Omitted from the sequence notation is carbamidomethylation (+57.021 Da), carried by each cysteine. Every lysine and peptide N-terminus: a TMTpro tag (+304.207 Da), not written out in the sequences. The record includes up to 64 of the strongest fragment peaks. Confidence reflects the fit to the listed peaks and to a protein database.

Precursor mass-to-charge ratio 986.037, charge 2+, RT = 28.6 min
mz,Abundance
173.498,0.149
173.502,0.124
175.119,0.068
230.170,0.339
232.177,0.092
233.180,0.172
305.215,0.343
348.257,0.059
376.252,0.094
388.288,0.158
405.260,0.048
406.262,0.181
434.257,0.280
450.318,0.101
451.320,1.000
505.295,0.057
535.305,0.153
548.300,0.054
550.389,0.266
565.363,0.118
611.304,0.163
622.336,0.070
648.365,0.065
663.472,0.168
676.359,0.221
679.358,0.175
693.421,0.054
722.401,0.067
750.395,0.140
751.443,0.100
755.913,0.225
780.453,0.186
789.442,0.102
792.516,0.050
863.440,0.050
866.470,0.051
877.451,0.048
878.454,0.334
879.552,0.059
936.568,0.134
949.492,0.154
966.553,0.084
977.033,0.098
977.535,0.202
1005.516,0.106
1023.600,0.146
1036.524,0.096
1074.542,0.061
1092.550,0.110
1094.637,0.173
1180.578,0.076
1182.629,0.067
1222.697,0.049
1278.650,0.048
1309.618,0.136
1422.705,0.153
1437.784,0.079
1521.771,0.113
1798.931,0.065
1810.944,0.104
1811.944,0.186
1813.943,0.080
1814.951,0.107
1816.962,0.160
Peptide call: ENQLSESVSQNK
Confidence in the match: 0.99
Mods: only the fixed ones | Molecular formula: C70[13C]14H141N19[15N]4O30 | Explained intensity: 38% | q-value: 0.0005 | Observed mass: 1970.059 Da
Peak identities: y1 (451.32) | y2 (565.36) | y3 (693.42) | y4 (780.45) | y6 (966.55) | y8 (1182.63) | y9(2+) (648.37) | b1 (434.26) | b2 (548.30) | b3 (676.36) | b4 (789.44) | b6 (1005.52) | b7 (1092.55) | b9 (1278.65) | b7-H2O (1074.54) | a1 (406.26) | prec-H2O(2+) (977.03) | intact tag (305.22) | prec-H2O(2+) 13C (977.54)

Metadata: Sample species: Rattus norvegicus. Recorded for this sample: material: whole brain. Enzyme: trypsin. Tandem mass spectra were obtained on Orbitrap Fusion by means of HCD fragmentation.